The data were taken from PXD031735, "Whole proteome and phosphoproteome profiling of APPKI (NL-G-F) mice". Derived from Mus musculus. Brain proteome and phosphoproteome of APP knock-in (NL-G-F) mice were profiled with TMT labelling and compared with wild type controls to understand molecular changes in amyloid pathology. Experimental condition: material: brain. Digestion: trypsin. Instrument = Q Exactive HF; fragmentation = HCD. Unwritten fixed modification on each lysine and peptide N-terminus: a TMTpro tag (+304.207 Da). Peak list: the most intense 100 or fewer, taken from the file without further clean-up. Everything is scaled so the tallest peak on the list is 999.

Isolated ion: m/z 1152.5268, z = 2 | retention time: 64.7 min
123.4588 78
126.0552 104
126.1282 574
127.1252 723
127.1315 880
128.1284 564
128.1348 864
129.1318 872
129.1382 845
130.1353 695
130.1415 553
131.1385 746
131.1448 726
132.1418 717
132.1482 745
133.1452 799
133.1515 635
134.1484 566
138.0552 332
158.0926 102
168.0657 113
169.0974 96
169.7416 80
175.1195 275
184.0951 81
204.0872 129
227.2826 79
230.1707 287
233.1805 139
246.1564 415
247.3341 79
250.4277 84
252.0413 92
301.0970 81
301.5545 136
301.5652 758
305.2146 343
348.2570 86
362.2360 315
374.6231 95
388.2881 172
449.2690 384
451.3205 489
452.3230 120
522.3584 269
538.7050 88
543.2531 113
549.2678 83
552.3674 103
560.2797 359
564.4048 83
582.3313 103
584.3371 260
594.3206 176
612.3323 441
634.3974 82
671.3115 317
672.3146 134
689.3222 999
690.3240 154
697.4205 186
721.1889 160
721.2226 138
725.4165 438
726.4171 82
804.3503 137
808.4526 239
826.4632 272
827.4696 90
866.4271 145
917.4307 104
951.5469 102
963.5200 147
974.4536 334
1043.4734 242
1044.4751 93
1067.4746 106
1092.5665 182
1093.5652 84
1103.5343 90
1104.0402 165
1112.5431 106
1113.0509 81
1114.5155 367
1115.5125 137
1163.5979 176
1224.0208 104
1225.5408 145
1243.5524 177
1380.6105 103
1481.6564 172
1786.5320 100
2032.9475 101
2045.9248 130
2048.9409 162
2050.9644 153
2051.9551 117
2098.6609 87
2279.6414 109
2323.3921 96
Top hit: GSYLTHEAS(+79.97)GLDEQGEAR (99%)
Elemental formula: C87[13C]7H148N25[15N]2O38P | Calculated monoisotopic mass: 2303.0392 Da | Error: -0.1 ppm | Intensity explained: 75% | Bond coverage: 15 of 17 | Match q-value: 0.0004 | Residues whose order the peaks leave open: Q14-E16
Peaks accounted for: 689.3222 = y6 | 127.1315 = tag reporter | 129.1318 = tag reporter | 128.1348 = tag reporter | 129.1382 = tag reporter | 133.1452 = tag reporter | 131.1385 = tag reporter | 132.1482 = tag reporter | 131.1448 = tag reporter | 127.1252 = tag reporter | 132.1418 = tag reporter | 130.1353 = tag reporter | 133.1515 = tag reporter | 126.1282 = tag reporter | 134.1484 = tag reporter | 128.1284 = tag reporter | 130.1415 = tag reporter | 612.3323 = b3 | 725.4165 = b4 | 246.1564 = y2 | 449.2690 = b2 | 1114.5155 = y11-H3PO4 | 560.2797 = y5 | 305.2146 = cleaved tag | 974.4536 = y9 | 671.3115 = y6-H2O | 362.2360 = b1 | 175.1195 = y1 | 826.4632 = b5 | 584.3371 = a3 | 1043.4734 = y10-H3PO4 | 808.4526 = b5-H2O | 697.4205 = a4 | 1092.5665 = b7 | 1243.5524 = y12-H3PO4 | 594.3206 = b3-H2O | 1163.5979 = b8 | 1481.6564 = y14-H3PO4 | 1104.0402 = precursor-H3PO4^2 isotope | 690.3240 = y6 isotope | 963.5200 = b6 | 804.3503 = y7 | 1115.5125 = y11-H3PO4 isotope | 672.3146 = y6-H2O isotope | 543.2531 = y5-NH3 | 917.4307 = y8 | 1380.6105 = y13-H3PO4 | 158.0926 = y1-NH3 | 1044.4751 = y10-H3PO4 isotope | 1103.5343 = precursor-H3PO4^2 | 827.4696 = b5 isotope | 1093.5652 = b7 isotope | 726.4171 = b4 isotope